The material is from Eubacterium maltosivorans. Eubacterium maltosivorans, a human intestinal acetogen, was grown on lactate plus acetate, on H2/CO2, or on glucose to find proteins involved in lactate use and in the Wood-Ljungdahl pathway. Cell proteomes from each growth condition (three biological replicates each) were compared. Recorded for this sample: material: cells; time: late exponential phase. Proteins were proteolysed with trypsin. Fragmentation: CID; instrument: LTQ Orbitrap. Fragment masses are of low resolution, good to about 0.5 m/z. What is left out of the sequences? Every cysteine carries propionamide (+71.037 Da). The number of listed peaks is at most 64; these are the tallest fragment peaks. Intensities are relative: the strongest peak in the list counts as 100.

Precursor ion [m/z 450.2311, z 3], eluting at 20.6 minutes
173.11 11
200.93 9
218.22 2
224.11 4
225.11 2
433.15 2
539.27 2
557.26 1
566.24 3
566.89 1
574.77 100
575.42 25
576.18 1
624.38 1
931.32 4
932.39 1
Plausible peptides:
#1 TVAEKMDIQDAK [very likely, 90%]
Modified residues: none
Precursor error: +0.8 ppm
Matched intensity: 68%
Bonds covered: 3 of 11
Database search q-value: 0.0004
Organism: Eubacterium maltosivorans
Precursor neutral mass: 1347.671 Da
Peaks accounted for: 218.22 y2; 539.27 y9(2+); 574.77 y10(2+); 173.11 a2